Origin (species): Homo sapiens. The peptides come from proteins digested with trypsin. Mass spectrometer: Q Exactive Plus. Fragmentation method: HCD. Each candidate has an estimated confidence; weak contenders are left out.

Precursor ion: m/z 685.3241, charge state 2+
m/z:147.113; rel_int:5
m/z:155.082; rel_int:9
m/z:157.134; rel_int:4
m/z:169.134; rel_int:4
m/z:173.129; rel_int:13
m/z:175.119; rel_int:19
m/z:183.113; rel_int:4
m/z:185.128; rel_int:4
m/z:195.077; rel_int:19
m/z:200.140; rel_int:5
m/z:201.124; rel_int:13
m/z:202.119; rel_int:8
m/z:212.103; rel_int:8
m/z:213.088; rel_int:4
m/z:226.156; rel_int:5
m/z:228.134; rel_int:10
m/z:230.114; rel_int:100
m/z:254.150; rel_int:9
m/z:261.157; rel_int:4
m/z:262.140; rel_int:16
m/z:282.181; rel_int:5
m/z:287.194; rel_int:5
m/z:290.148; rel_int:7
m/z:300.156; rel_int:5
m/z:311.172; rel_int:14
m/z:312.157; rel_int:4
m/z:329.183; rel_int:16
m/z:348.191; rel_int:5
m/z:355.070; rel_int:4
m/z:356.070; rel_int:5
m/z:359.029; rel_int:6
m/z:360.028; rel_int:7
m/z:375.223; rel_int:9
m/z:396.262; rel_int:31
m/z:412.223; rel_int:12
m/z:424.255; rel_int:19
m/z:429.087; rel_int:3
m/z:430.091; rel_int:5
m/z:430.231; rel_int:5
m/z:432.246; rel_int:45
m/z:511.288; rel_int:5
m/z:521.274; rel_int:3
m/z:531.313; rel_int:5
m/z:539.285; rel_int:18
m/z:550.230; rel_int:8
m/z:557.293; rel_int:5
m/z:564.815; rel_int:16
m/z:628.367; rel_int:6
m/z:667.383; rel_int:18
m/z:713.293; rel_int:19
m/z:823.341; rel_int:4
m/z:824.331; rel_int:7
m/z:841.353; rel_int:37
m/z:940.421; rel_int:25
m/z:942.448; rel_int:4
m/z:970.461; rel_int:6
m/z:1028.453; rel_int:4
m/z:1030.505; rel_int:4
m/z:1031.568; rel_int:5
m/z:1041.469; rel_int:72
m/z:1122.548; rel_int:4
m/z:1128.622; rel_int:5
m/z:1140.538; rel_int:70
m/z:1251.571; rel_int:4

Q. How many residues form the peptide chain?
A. Length: 11 residues.

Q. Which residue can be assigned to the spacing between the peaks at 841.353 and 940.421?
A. The two peaks differ by 99.068; this matches valine (V), residue mass 99.068.

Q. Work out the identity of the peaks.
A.
* 175.12 = y1+ +R
* 290.15 = y2+ +D
* 550.23 = y4+ +MQ(deam)
* 713.29 = y5+ +Y
* 841.35 = y6+ +Q
* 940.42 = y7+ +V
* 1041.47 = y8+ +T
* 1140.54 = y9+ +V
* 230.11 = b2+ +TQ
* 329.18 = b3+ +V
* 430.23 = b4+ +T
* 823.34 = y6-H2O+
* 824.33 = y6-NH3+
* 1251.57 = y10-NH3+
* 212.10 = b2-H2O+
* 213.09 = b2-NH3+
* 311.17 = b3-H2O+
* 312.16 = b3-NH3+
* 412.22 = b4-H2O+
* 511.29 = b5-H2O+
* 202.12 = a2+
* 173.13 = int VT-CO
* 183.11 = int VT-H2O
* 200.14 = int QV-CO
* 201.12 = int VT
* 228.13 = int QV

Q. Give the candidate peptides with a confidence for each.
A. TQVTVQYMQ(deam)DR 95%

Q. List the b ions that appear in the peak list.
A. b2, b3 and b4.

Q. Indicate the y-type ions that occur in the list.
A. y1, y2, y4, y5, y6, y7, y8 and y9.